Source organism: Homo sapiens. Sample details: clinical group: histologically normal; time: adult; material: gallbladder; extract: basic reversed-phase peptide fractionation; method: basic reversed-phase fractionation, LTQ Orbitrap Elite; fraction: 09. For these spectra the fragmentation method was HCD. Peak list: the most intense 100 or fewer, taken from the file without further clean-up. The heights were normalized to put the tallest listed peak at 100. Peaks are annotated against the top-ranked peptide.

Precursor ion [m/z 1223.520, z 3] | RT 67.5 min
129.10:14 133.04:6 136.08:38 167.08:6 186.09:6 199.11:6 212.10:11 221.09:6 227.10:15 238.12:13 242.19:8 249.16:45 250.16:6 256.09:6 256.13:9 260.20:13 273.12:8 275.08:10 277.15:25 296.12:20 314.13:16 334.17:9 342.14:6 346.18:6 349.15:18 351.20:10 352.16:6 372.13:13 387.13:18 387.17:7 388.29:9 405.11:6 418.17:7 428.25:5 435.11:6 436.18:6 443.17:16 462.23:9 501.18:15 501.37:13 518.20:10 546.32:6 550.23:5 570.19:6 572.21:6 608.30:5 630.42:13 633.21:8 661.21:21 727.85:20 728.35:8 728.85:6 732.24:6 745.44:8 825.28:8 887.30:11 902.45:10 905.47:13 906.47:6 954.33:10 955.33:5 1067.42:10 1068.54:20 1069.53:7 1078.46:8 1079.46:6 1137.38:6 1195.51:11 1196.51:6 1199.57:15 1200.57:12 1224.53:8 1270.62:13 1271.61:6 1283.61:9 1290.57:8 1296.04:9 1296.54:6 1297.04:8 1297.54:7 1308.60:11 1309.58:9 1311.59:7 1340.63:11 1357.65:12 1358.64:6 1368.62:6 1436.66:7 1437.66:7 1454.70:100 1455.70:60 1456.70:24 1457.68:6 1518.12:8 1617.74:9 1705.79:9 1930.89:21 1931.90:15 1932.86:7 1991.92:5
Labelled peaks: y2 at 260.20, y3 at 388.29, y4 at 501.37, y5 at 630.42, y6 at 745.44, y7 at 905.47, y8 at 1068.54, y9 at 1199.57, y10 at 1270.62, y11 at 1357.65, y12 at 1454.70, y12^2 at 727.85, y16 at 1930.89, y21^2 at 1296.04, b2 at 277.15, b3 at 334.17, b4 at 462.23, b10 at 1078.46, y1-18 at 129.10, y2-18 at 242.19, a2 at 249.16, int(GQ) at 186.09, int(PE-28) at 199.11, int(PN) at 212.10, int(YG) at 221.09, int(PE) at 227.10, int(PSA-18) at 238.12, int(PSA) at 256.13, int(GQS) at 273.12, int(NC(cam)) at 275.08, int(PES-18) at 296.12, int(PES) at 314.13, int(YGQ) at 349.15, int(PNC(cam)) at 372.13, int(PEC(cam)) at 387.13, int(PSAM) at 387.17, int(C(cam)DE) at 405.11, int(C(cam)NC(cam)) at 435.11, int(YGQS) at 436.18, int(PNC(cam)A) at 443.17, int(PEC(cam)N) at 501.18, int(PSAMY) at 550.23, int(PEC(cam)NC(cam)) at 661.21, Imm-C(cam) at 133.04, Imm-Y at 136.08, a2 13C at 250.16, y12^2 13C at 728.35, y12^2 13C2 at 728.85, y7 13C at 906.47, y8 13C at 1069.53, b10 13C at 1079.46, y9 13C at 1200.57, y10 13C at 1271.61, y21^2 13C at 1296.54, y21^2 13C2 at 1297.04, y21^2 13C3 at 1297.54, y11 13C at 1358.64, y12 13C at 1455.70, y12 13C2 at 1456.70, y16 13C at 1931.90
ID: IYGQSSPNC(cam)APEC(cam)NC(cam)PESYPSAMYC(cam)DELKLK
P(correct): 99%
Theoretical neutral mass: 3667.5398 Da; Explained intensity: 74%; Cleavages seen: 16 of 30; Source protein: Lumican (LUM, P51884); Species: Homo sapiens; Residues the ladder does not order: I1-Y2, S5-A10, P11-C15, P16-Y19, L30-K31